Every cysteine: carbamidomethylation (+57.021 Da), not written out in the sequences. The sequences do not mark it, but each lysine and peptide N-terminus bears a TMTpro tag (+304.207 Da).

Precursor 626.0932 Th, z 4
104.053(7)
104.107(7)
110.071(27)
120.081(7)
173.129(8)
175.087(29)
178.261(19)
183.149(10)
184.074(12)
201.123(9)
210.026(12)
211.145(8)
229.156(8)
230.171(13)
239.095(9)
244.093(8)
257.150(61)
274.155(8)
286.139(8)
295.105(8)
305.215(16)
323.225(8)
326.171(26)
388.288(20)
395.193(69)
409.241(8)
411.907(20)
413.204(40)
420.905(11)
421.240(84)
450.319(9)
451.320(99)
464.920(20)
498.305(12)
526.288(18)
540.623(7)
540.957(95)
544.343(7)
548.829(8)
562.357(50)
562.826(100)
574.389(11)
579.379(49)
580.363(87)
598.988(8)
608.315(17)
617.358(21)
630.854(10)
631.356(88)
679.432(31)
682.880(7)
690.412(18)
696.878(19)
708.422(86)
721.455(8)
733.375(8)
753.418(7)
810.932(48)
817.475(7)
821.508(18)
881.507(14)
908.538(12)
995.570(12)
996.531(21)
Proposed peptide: KEEEHMIDW[Oxidation]VEK - probable
PTMs: oxidation on W9
Explained intensity: 52%
Cleavages seen: 9 of 11
From protein: ATP synthase peripheral stalk subunit b, mitochondrial (Atp5pb, Q9CQQ7)
Position in protein: 210-221
Protein's organism: Mus musculus
Neutral mass: 2500.344 Da
Assignments:
| m/z | ion |
|---|---|
| 562.826 | b_4 2+ |
| 451.320 | y_1 |
| 540.957 | b_8 3+ |
| 631.356 | b_5 2+ |
| 580.363 | y_2 |
| 421.240 | b_5 3+ |
| 562.357 | y_2-H2O |
| 810.932 | b_8 2+ |
| 679.432 | y_3 |
| 110.071 | immonium H |
| 996.531 | y_5 |
| 464.920 | b_6 3+ |
| 696.878 | b_6 2+ |
| 608.315 | b_9 3+ |
| 305.215 | intact tag |
| 881.507 | y_4 |
| 498.305 | b_3 2+ |
| 753.418 | b_7 2+ |
| 104.053 | immonium M |

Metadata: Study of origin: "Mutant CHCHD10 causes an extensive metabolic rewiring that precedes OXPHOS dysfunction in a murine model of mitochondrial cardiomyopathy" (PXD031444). The sample analysed here came from Mus musculus. The sample: material: heart. The protease here was trypsin. The mass spectrometer used was Orbitrap Fusion Lumos, with HCD as the fragmentation method.